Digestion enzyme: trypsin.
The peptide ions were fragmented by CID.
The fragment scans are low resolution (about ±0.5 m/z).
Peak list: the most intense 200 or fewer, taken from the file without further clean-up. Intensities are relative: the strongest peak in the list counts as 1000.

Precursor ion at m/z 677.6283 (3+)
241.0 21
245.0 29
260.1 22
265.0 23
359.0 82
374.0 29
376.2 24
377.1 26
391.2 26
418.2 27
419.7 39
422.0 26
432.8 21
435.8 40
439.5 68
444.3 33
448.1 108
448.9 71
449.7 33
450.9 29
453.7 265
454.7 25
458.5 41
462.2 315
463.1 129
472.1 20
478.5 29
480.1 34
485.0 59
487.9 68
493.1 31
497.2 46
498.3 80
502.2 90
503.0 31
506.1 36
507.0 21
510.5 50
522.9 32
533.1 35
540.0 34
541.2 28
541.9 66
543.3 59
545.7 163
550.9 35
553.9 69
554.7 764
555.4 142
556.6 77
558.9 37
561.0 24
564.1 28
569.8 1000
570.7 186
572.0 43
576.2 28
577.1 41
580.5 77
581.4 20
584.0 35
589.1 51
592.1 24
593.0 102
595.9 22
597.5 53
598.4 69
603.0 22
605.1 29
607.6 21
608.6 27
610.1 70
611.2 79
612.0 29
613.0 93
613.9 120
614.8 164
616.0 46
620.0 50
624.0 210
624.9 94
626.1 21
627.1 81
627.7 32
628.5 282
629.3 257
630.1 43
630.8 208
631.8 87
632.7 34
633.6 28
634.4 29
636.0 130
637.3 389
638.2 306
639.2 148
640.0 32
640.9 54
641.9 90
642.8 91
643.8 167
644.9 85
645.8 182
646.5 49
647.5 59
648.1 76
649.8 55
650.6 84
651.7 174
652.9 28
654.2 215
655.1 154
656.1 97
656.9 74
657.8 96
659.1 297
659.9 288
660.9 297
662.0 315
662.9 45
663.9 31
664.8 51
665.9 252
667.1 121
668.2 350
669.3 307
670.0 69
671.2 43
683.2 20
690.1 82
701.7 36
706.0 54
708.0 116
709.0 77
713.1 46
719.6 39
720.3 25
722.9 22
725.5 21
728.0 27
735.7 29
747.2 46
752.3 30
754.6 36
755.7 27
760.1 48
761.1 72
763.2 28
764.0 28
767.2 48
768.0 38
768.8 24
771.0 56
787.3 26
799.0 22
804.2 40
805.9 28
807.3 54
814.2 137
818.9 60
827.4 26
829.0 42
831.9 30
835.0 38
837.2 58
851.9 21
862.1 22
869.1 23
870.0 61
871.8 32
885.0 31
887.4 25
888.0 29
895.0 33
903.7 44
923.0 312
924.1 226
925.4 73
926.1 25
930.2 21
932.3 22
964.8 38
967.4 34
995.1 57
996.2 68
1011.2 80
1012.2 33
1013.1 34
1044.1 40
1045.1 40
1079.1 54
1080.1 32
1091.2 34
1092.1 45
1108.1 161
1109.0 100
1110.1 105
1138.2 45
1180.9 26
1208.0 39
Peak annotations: {"593.0": "y5", "814.2": "y15++", "502.2": "b4", "462.2": "b8++", "662.0": "b12++", "554.7": "y10++ or b10++"}
Possible peptides:
* TRFPSGNYPSSEDSESDR 0.99
Bonds covered: 5 of 17
Precursor neutral mass: 2029.863 Da
Residues whose order the peaks leave open: T1-F3, S5-Y8, P9-E12, S14-R18